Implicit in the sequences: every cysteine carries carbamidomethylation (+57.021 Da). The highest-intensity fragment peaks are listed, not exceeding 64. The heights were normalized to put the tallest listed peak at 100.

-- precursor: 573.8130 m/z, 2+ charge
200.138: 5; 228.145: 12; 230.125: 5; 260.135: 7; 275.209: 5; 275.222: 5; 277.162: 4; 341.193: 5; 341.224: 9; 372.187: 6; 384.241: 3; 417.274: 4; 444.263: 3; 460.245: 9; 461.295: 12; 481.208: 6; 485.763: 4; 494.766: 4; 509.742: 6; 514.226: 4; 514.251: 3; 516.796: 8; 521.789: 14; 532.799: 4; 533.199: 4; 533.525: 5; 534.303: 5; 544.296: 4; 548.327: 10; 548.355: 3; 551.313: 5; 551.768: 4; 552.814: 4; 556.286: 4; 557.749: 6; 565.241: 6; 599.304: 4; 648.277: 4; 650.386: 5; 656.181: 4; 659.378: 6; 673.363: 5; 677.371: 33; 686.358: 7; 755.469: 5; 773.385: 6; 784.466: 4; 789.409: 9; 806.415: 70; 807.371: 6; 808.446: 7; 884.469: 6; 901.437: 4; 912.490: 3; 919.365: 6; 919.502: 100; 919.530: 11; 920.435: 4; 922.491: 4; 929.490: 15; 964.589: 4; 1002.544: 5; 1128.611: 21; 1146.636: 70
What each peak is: 200.138 a_2; 275.209 y_2; 341.224 b_3; 444.263 y_3-NH3; 460.245 y_7++; 461.295 y_3; 516.796 y_8++; 548.327 y_4; 599.304 b_5; 677.371 y_5; 686.358 b_6; 806.415 y_6; 919.502 y_7; 1146.636 prec
Top candidate: NIIEESWKK (confidence 0.99)
Formula: C52H83N13O16
Calculated monoisotopic mass: 1145.6081 Da
Bonds covered: 7 of 8
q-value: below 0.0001
Measured neutral mass: 1145.611 Da
Order not fixed by the main ion series: none

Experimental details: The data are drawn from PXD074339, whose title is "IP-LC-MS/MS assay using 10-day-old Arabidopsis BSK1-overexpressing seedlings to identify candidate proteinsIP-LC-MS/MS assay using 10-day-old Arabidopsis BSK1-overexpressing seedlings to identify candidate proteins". The specimen is from Arabidopsis thaliana. The protease used was trypsin. MS/MS on timsTOF Pro, fragmentation by CID.